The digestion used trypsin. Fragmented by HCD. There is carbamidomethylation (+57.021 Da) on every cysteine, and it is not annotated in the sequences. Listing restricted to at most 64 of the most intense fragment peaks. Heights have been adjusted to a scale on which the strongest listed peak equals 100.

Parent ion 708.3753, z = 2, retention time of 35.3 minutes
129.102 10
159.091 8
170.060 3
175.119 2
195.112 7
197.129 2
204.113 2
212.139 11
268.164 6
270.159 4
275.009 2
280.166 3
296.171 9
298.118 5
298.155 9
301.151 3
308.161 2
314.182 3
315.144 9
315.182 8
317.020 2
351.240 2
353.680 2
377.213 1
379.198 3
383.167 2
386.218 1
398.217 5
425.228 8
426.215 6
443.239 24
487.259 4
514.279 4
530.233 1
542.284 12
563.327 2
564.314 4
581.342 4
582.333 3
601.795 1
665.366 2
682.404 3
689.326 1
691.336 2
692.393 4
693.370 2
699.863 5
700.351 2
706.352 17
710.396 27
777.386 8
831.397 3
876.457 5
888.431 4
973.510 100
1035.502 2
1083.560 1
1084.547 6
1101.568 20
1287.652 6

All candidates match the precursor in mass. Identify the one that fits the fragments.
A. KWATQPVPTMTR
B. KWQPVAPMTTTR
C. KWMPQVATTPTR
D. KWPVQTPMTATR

Choose B, KWQPVAPMTTTR. Ion types: b and y; matched: 6 for A, 13 for B, 4 for C and 5 for D.

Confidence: 0.99
Fragment ions: immonium W at 159.091 | y1 at 175.119 | int. PV at 197.129 | int. PVA at 268.164 | b2-NH3 at 298.155 | int. WQ at 315.144 | b2 at 315.182 | y6++ at 353.680 | y3 at 377.213 | b3-H2O at 425.228 | b3-NH3 at 426.215 | b3 at 443.239 | y9++ at 487.259 | y10-H2O++ at 542.284 | a6 at 682.404 | y6-NH3 at 689.326 | b6-NH3 at 693.370 | prec-NH3++ at 699.863 | y6 at 706.352 | b6 at 710.396 | y7 at 777.386 | y8 at 876.457 | y9 at 973.510 | y10-H2O at 1083.560 | y10-NH3 at 1084.547 | y10 at 1101.568 | y11 at 1287.652